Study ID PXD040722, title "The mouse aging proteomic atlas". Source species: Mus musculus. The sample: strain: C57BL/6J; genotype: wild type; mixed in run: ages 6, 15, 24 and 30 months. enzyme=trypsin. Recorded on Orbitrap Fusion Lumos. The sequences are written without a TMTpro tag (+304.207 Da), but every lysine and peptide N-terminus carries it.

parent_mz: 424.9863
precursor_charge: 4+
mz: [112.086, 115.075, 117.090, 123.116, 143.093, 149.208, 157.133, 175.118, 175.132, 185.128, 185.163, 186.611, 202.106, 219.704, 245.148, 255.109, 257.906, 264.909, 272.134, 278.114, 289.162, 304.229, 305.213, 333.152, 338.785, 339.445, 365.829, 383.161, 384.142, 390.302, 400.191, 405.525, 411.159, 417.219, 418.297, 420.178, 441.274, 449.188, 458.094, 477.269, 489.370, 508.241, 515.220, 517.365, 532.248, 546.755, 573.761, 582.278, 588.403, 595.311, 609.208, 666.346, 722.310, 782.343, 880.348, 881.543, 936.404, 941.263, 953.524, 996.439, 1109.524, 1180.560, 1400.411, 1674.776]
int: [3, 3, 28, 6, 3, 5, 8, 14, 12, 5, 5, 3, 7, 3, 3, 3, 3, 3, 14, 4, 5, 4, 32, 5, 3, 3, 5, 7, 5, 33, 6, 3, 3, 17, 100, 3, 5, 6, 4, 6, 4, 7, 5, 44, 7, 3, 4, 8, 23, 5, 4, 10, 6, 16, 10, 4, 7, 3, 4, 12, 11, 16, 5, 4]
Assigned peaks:
y1 +R	175.118
y2 +N	289.162
y3 +Q	417.219
y4 +D	532.248
y7++ +D(ca)VI	449.188
y8 +V	996.439
y9 +I	1109.524
y10 +A	1180.560
b1 +L	418.297
b2 +V	517.365
b3 +A	588.403
b6 +IVD(ca)	953.524
y2-NH3	272.134
y3-NH3	400.191
y4-NH3	515.220
y7-NH3	880.348
y9-NH3++	546.755
a1	390.302
a2	489.370
int AI-CO	157.133
int AI	185.128
R-NH3 immonium	112.086
cleaved tag	305.213
Matches: {"LVAIVDVIDQNR, carrying a calcium ion in place of two protons (+37.947 Da) at an undetermined site": "probable"}
Neutral mass: 1695.916 Da